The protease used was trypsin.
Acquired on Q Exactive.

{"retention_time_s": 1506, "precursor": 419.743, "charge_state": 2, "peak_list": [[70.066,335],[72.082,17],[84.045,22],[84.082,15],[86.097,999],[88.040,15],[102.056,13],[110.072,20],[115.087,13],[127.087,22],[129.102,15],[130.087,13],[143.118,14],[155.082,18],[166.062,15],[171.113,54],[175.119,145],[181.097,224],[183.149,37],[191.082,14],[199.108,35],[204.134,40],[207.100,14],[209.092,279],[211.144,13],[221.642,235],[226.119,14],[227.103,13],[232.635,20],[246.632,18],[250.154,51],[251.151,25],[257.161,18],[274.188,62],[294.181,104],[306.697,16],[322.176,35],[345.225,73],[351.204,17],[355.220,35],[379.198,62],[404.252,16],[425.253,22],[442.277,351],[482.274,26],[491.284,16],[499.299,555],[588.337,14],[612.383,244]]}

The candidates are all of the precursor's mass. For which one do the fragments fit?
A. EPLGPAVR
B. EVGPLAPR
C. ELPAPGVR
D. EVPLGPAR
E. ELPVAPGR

A, which is EPLGPAVR.

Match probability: 99%
Assignments: 86.097 -> L/I immonium; 499.299 -> y5; 442.277 -> y4; 70.066 -> P immonium; 209.092 -> b2-H2O; 612.383 -> y6; 221.642 -> y4^2+; 175.119 -> y1; 345.225 -> y3; 274.188 -> y2; 379.198 -> b4-H2O; 171.113 -> internal-LG; 250.154 -> y5^2+; 183.149 -> internal-PL-CO; 355.220 -> y7^2+; 322.176 -> b3-H2O; 199.108 -> a2; 482.274 -> y5-NH3; 84.045 -> E-H2O immonium; 425.253 -> y4-NH3; 127.087 -> internal-GP-CO; 257.161 -> y2-NH3; 155.082 -> internal-GP; 72.082 -> V immonium; 306.697 -> y6^2+; 226.119 -> internal-GPA; 143.118 -> internal-LG-CO; 102.056 -> a1; 211.144 -> internal-PL; 227.103 -> b2